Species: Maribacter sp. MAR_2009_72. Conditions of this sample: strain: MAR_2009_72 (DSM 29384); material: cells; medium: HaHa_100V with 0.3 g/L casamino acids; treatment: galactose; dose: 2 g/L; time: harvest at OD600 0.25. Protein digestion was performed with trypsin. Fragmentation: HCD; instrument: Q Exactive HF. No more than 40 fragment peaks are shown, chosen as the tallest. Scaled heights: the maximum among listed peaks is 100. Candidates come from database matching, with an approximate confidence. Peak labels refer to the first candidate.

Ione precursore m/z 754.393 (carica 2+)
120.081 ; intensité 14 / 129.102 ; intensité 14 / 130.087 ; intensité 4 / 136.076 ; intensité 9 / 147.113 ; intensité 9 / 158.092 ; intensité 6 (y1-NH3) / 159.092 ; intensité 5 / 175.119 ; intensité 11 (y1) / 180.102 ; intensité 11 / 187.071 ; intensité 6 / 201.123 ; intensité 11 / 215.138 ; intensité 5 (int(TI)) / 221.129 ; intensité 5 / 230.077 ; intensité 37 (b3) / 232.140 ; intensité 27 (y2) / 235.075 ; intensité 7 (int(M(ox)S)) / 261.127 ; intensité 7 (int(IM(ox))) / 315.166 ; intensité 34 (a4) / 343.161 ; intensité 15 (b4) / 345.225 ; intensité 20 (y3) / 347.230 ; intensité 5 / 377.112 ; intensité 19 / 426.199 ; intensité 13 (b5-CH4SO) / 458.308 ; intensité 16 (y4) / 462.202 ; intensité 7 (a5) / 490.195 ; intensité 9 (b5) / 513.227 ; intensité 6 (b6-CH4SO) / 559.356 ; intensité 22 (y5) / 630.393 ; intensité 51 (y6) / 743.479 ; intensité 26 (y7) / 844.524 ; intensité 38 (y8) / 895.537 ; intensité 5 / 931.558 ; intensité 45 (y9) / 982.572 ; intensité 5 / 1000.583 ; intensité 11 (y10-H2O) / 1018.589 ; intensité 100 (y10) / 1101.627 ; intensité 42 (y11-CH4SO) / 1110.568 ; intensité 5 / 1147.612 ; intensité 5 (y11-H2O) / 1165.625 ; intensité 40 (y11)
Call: GGDIM(ox)SSTIATLLGR, 99%
Elemental formula: C62H110N18O23S; Intensity explained: 83%; Cleavages seen: 12 of 14; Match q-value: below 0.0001; Measured neutral mass: 1506.771 Da